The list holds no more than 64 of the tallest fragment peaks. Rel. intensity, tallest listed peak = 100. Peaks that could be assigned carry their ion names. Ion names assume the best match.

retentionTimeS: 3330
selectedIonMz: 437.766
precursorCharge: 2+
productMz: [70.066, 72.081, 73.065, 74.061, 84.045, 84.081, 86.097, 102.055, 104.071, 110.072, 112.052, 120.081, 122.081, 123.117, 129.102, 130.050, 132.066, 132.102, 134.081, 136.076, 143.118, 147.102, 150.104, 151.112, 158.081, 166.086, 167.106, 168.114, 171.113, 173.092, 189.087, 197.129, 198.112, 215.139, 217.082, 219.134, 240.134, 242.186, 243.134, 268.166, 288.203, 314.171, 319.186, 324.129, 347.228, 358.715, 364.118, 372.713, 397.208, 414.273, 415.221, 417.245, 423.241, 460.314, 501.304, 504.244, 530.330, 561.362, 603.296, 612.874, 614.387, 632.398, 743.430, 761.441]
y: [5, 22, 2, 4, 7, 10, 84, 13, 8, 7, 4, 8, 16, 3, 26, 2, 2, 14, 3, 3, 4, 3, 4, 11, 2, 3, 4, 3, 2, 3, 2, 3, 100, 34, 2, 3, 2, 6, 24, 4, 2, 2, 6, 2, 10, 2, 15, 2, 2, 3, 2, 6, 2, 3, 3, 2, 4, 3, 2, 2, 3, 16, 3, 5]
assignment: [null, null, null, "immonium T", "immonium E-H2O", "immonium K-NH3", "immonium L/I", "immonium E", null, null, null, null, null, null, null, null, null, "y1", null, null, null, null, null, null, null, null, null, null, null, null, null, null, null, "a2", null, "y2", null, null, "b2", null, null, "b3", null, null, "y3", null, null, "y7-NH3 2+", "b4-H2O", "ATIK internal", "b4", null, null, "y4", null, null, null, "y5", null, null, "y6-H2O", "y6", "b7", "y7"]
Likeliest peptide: LEATIKSL, probability 0.95
PTMs: none
Molecular formula: C39H71N9O13
Monoisotopic mass: 873.5171 Da
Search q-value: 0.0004
From protein: Spindle assembly abnormal protein 6 homolog (SASS6, Q6UVJ0)
Protein positions: 369-376
Neutral mass: 873.517 Da

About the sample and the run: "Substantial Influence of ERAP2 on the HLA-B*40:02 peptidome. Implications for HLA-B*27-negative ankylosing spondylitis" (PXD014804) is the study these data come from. Sample from Homo sapiens. Data were acquired on peptides that had not been treated with a protease. Fragmentation by HCD; spectra measured on Q Exactive.